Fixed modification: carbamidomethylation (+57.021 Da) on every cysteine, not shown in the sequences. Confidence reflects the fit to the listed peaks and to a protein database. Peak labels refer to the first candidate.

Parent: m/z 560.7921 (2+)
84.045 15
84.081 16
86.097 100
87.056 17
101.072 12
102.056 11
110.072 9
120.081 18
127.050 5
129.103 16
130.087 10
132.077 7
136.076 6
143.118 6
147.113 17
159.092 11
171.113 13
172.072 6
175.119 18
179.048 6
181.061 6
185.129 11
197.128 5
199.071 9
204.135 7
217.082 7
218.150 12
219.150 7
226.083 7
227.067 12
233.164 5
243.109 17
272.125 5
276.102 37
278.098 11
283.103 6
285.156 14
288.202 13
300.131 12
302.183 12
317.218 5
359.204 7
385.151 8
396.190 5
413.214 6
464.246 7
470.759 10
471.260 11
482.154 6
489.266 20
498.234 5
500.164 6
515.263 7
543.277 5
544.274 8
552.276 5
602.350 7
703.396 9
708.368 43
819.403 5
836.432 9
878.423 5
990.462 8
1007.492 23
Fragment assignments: y1 +R 175.119; y4 +STT 464.246; y6 +FP 708.368; y7 +Q 836.432; y9 +GN 1007.492; b2 +IG 171.113; b3 +N 285.156; b4 +Q 413.214; y3-18 359.204; y5-17 544.274; y7-17 819.403; y9-17 990.462; b4-17 396.190; a2 143.118; p-17(2+) 552.276; internal GNQ 300.131; immonium Q-17 84.045; immonium L/I 86.097; immonium N 87.056; immonium Q 101.072; immonium F 120.081
Top hit: IGNQFPSTTR
P(correct): 99%
Modified residues: none
Calculated monoisotopic mass: 1119.5673 Da
Bond coverage: 6 of 9
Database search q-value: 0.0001
Observed mass: 1119.570 Da

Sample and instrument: Digestion: trypsin. Spectra were acquired by HCD fragmentation.